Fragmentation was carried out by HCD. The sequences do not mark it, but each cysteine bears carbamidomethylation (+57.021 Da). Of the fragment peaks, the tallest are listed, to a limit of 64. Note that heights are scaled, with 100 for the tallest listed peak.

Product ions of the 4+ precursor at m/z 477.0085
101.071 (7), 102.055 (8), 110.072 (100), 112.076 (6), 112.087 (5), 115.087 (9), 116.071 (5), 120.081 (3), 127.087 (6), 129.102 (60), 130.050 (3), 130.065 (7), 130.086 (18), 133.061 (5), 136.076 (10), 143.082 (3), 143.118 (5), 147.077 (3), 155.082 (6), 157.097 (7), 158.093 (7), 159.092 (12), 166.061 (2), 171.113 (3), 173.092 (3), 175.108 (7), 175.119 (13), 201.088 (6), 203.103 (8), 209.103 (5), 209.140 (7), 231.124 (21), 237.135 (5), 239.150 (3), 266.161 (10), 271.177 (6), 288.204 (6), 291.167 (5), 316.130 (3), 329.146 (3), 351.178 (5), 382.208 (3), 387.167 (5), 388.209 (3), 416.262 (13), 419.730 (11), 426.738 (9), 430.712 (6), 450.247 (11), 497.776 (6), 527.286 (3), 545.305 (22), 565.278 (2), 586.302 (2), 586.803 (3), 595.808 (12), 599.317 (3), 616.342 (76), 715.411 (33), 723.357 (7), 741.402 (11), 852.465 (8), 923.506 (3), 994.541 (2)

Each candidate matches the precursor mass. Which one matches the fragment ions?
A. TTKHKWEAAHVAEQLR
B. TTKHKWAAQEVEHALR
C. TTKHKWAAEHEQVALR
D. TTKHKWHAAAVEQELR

The answer is A, TTKHKWEAAHVAEQLR. Matched fragment ions of the b and y series: 13 for A, 3 for B, 8 for C and 5 for D.

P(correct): 99%
Interpreted peaks: 101.071 imm. Q, 102.055 imm. E, 110.072 imm. H, 112.087 imm. R-17, 115.087 int AA-28, 143.082 int AA, 143.118 int VA-28, 157.097 b_3-18(2+), 158.093 y_1-17, 159.092 imm. W, 171.113 int VA, 173.092 int EA-28, 175.108 a_2, 175.119 y_1, 201.088 int EA, 203.103 b_2, 209.103 int AH, 209.140 int HV-28, 237.135 int HV, 266.161 int KH, 271.177 y_2-17, 288.204 y_2, 316.130 int WE, 329.146 int AEQ, 387.167 int WEA, 416.262 y_3, 426.738 y_7(2+), 450.247 b_4-18, 497.776 y_9(2+), 545.305 y_4, 586.803 b_10-18(2+), 595.808 b_10(2+), 599.317 y_5-17, 616.342 y_5, 715.411 y_6, 852.465 y_7, 923.506 y_8, 994.541 y_9